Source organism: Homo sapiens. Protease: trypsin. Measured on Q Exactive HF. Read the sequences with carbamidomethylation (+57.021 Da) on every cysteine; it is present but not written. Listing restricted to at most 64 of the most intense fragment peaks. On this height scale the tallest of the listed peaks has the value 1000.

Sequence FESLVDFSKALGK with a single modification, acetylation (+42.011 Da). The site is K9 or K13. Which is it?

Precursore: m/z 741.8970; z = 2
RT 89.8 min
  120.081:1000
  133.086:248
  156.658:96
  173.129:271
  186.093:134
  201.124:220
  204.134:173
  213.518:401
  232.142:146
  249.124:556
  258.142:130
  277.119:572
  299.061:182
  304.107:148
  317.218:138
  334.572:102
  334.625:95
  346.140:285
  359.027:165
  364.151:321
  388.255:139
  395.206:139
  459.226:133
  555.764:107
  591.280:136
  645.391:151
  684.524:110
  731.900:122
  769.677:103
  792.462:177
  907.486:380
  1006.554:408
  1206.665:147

With the modification at K9, the peptide reads FESLVDFSK[+42.0106]ALGK. The observation of y2 at 204.134, y3 at 317.218 and y4 at 388.255 is consistent with K9 and inconsistent with K13.

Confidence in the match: 0.99
Assigned peaks: [(120.081, "immonium F"), (173.129, "internal SL-CO"), (201.124, "internal SL"), (204.134, "y2"), (249.124, "a2"), (258.142, "internal SK[+42.0106]"), (277.119, "b2"), (317.218, "y3"), (346.140, "b3-H2O"), (364.151, "b3"), (388.255, "y4"), (459.226, "b4-H2O"), (645.391, "y6"), (792.462, "y7"), (907.486, "y8"), (1006.554, "y9"), (1206.665, "y11")]